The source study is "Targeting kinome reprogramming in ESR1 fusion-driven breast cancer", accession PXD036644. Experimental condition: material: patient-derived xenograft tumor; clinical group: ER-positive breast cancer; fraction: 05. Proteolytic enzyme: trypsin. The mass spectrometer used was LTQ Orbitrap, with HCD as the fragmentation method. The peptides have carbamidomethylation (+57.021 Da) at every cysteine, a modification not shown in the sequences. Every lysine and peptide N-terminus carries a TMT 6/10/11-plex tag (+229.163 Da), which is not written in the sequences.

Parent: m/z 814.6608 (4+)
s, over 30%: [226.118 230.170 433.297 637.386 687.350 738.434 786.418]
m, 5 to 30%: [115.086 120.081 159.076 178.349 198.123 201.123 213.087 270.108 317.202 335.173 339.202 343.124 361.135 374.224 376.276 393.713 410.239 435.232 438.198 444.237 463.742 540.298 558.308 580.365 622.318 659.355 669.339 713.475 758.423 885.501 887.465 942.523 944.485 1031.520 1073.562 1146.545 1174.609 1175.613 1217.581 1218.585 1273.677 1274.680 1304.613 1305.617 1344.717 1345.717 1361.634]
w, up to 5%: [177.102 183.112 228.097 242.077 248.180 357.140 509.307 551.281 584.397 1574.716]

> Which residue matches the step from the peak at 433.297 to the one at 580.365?
The distance between the peaks is 147.068, which fits the residue mass of phenylalanine (F), 147.068.

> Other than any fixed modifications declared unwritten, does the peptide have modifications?
Modifications to report: none.

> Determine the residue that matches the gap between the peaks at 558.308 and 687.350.
Taking the difference yields 129.042, in agreement with glutamate (E), residue mass 129.043.

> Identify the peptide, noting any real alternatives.
SGPSEVTGSDASGPDPQLAVTMGFTGFGK (0.99)

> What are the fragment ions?
120.081 immonium F, 159.076 internal-TG, 183.112 internal-VT-H2O, 198.123 internal-PQ-CO, 201.123 internal-VT, 213.087 internal-PD, 226.118 internal-PQ, 230.170 whole tag, 270.108 internal-GPD, 317.202 b1, 339.202 internal-PQL, 357.140 internal-SGPD, 361.135 internal-TGSD, 374.224 b2, 376.276 y1, 410.239 internal-PQLA, 433.297 y2, 438.198 internal-PDPQ, 509.307 internal-PQLAV, 540.298 b4-H2O, 551.281 internal-PDPQL, 558.308 b4, 580.365 y3, 622.318 internal-PDPQLA, 637.386 y4, 659.355 a5, 669.339 b5-H2O, 687.350 b5, 738.434 y5, 758.423 a6, 786.418 b6, 885.501 y6, 887.465 b7, 942.523 y7, 944.485 b8, 1031.520 b9, 1073.562 y8, 1146.545 b10, 1174.609 y9, 1175.613 y9 13C, 1217.581 b11, 1218.585 b11 13C, 1273.677 y10, 1274.680 y10 13C, 1304.613 b12, 1305.617 b12 13C, 1344.717 y11, 1345.717 y11 13C, 1361.634 b13

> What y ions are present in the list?
y1, y2, y3, y4, y5, y6, y7, y8, y9, y10 and y11.

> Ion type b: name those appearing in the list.
b1, b2, b4, b5, b6, b7, b8, b9, b10, b11, b12 and b13.

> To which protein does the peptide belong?
WD repeat-containing protein 70 (WDR70, Q9NW82, Homo sapiens), residues 4 to 32.